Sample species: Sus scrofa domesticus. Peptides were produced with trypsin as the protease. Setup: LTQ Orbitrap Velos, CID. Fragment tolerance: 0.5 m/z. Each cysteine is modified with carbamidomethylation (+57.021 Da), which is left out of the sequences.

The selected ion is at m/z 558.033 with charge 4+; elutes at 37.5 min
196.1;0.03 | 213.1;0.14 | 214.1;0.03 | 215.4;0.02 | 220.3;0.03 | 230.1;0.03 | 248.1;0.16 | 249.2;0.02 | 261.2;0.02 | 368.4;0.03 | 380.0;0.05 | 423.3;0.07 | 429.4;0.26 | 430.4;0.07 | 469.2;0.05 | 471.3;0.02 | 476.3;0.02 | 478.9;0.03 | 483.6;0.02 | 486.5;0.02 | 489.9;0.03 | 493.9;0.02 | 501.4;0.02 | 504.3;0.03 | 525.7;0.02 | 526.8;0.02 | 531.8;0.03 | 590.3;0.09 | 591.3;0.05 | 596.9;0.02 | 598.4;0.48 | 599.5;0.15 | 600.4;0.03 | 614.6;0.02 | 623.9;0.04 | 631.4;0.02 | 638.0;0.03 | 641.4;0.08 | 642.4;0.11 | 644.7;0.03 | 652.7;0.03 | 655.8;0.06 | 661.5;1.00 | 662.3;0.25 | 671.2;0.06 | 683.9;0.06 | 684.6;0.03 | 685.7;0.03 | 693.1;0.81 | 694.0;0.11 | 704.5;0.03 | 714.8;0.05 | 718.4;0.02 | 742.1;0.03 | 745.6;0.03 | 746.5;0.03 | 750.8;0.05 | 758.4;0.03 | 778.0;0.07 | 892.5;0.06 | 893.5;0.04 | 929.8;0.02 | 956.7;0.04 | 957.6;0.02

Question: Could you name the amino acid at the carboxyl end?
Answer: Lysine (K)

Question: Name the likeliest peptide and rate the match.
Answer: {"SCGGVLRDPPGKIFNSDGPQK": "confident, 99%"}

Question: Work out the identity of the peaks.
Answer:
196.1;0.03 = none | 213.1;0.14 = none | 214.1;0.03 = none | 215.4;0.02 = none | 220.3;0.03 = none | 230.1;0.03 = b2-H2O+ | 248.1;0.16 = b2+ | 249.2;0.02 = none | 261.2;0.02 = none | 368.4;0.03 = none | 380.0;0.05 = none | 423.3;0.07 = none | 429.4;0.26 = y4+ | 430.4;0.07 = y4+ 13C | 469.2;0.05 = none | 471.3;0.02 = none | 476.3;0.02 = none | 478.9;0.03 = none | 483.6;0.02 = none | 486.5;0.02 = none | 489.9;0.03 = none | 493.9;0.02 = none | 501.4;0.02 = none | 504.3;0.03 = none | 525.7;0.02 = none | 526.8;0.02 = none | 531.8;0.03 = none | 590.3;0.09 = y16+++ | 591.3;0.05 = none | 596.9;0.02 = none | 598.4;0.48 = none | 599.5;0.15 = none | 600.4;0.03 = none | 614.6;0.02 = none | 623.9;0.04 = none | 631.4;0.02 = y6+ | 638.0;0.03 = none | 641.4;0.08 = none | 642.4;0.11 = y18+++ | 644.7;0.03 = none | 652.7;0.03 = none | 655.8;0.06 = none | 661.5;1.00 = y19+++ | 662.3;0.25 = none | 671.2;0.06 = none | 683.9;0.06 = none | 684.6;0.03 = none | 685.7;0.03 = none | 693.1;0.81 = y13++ | 694.0;0.11 = none | 704.5;0.03 = none | 714.8;0.05 = none | 718.4;0.02 = none | 742.1;0.03 = none | 745.6;0.03 = none | 746.5;0.03 = none | 750.8;0.05 = none | 758.4;0.03 = none | 778.0;0.07 = none | 892.5;0.06 = y8+ | 893.5;0.04 = y8+ 13C | 929.8;0.02 = none | 956.7;0.04 = none | 957.6;0.02 = none